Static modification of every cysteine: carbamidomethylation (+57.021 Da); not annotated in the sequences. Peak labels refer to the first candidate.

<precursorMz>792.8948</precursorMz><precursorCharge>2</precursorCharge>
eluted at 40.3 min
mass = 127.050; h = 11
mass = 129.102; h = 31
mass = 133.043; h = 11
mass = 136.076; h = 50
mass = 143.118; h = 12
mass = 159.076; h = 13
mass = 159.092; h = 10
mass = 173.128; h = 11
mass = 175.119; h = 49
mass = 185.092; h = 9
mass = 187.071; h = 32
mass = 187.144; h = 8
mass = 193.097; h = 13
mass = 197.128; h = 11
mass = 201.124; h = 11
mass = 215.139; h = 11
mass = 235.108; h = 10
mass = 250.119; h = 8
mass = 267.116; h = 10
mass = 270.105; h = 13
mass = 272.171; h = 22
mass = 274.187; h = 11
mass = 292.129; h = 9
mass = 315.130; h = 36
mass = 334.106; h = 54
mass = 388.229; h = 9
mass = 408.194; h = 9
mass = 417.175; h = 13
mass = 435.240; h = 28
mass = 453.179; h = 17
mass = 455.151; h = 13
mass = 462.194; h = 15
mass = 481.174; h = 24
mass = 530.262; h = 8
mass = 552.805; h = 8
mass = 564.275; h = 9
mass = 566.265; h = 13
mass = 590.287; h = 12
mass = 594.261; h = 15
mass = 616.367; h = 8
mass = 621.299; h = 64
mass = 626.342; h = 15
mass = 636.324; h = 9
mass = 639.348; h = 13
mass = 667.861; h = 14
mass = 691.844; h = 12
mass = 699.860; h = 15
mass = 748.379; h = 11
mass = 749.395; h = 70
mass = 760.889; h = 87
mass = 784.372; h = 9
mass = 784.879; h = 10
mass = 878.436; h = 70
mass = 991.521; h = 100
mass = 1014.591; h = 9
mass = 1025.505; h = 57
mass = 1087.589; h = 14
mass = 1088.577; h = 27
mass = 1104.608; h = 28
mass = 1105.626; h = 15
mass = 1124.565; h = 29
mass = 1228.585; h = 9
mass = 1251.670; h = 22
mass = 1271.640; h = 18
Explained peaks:
| m/z | ion |
|---|---|
| 175.12 | y1 |
| 272.17 | y2 |
| 435.24 | y3 |
| 564.28 | y4 |
| 621.30 | y5 |
| 749.40 | y6 |
| 878.44 | y7 |
| 991.52 | y8 |
| 1104.61 | y9 |
| 552.81 | y9(2+) |
| 1251.67 | y10 |
| 626.34 | y10(2+) |
| 699.86 | y11(2+) |
| 187.07 | b2 |
| 334.11 | b3 |
| 481.17 | b4 |
| 594.26 | b5 |
| 1087.59 | y9-NH3 |
| 667.86 | y11-CH4SO(2+) |
| 417.18 | b4-CH4SO |
| 530.26 | b5-CH4SO |
| 159.08 | a2 |
| 453.18 | a4 |
| 566.27 | a5 |
| 760.89 | precursor-CH4SO(2+) |
| 784.37 | precursor-NH3(2+) |
| 408.19 | internal M(ox)FI |
| 136.08 | Y immonium |
| 784.88 | precursor-NH3(2+)+i |
Rank 1: GEM(ox)FILEKGEYPR
Confidence: 0.99
Modified residues: oxidation on M3; Chemical formula: C71H109N17O22S; Theoretical neutral mass: 1583.7654 Da; Error: +6.1 ppm; Explained intensity: 63%; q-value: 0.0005; Source protein: Beta-crystallin B1 (CRYBB1, P53674); Location: 111-123; Protein's organism: Homo sapiens; Order not shown by the fragments: G1-E2

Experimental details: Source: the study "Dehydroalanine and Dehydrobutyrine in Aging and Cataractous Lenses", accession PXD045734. The sample comes from Homo sapiens. Experimental condition: material: lens fiber cells; extract: urea-insoluble fraction; lens region: inner nucleus. The proteins were cleaved with trypsin. Data were collected with HCD fragmentation on Q Exactive.